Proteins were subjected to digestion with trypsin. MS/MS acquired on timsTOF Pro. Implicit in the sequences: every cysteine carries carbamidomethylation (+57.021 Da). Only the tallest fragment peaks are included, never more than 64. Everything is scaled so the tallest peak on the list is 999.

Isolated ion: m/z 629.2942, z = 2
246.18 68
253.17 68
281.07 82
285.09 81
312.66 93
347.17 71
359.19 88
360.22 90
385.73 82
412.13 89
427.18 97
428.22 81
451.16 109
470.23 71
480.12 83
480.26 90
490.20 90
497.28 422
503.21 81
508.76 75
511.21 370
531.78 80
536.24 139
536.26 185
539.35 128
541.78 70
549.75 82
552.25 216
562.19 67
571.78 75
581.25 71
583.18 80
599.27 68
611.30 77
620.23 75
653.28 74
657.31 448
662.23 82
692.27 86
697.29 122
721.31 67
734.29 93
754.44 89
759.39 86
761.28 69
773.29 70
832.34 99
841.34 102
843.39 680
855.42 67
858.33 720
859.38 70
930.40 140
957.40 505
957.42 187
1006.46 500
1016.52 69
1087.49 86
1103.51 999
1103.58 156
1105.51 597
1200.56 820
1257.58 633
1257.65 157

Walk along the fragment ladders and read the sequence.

The precursor is at m/z 629.2942, its charge is 2+, and its neutral mass is 1256.574 Da.

y ions: C-terminus first, starting mass water plus a proton (19.018):
y2 246.18: +227.16 = possibly K + V
y3 360.22: +114.04 = N
y4 497.28: +137.06 = H
y5 657.31: +160.03 = C(+57.02)
y6 843.39: +186.08 = W
y7 1006.46: +163.07 = Y
y8 1103.51: +97.05 = P
y9 1200.56: +97.05 = P
From the final y ion to the whole peptide (MH+): 57.02 = G

What the steps support is GPPYWCHN<227.16>; they leave the rest open.

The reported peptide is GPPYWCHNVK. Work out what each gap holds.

227.16: VK, 227.163 by calculation
The peptide's calculated mass is 1256.576 Da.

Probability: 0.99
Assigned peaks: 246.18: y2 | 360.22: y3 | 497.28: y4 | 657.31: y5 | 843.39: y6 | 1006.46: y7 | 1103.51: y8 | 552.25: y8++ | 1200.56: y9 | 480.26: y4-NH3 | 1257.58: precursor | 511.21: int. CHNV | 841.34: int. PPYWCH | 858.33: int. PYWCHN